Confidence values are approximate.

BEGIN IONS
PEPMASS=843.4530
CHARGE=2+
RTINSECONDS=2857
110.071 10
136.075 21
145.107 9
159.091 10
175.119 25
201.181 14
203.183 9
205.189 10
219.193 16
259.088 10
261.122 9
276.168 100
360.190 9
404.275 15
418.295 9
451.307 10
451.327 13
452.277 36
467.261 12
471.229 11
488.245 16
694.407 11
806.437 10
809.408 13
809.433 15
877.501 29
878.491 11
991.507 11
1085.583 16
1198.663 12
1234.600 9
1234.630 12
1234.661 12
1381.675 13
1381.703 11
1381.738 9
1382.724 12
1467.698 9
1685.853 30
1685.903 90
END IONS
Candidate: (itraq8)-FIEDYLLPDTR - high
PTMs: an iTRAQ 8-plex tag on the N-terminus; Elemental formula: C71[13C]7H120N17[15N]O23; Calculated mass: 1684.8979 Da; Precursor mass error: -3.8 ppm; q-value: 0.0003; Protein match: 2'-5' oligoadenylate synthase (OAS1, A0ABI7XVL7); Precursor neutral mass: 1684.891 Da; Residues the ladder does not order: I2-E3, Y5-L6, P8-D9
Peaks accounted for:
  276.168 y2
  1685.903 precursor
  452.277 b1
  175.119 y1
  136.075 immonium Y
  488.245 y4
  1085.583 b6
  809.433 b4
  1198.663 b7
  1234.630 y10
  694.407 b3

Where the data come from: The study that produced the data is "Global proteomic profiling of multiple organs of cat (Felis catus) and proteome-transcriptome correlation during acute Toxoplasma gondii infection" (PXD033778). In terms of species, the sample is from Felis catus. Experimental condition: time: 7 days post-infection. For digestion, trypsin was used. Note that the instrument was TripleTOF 5600.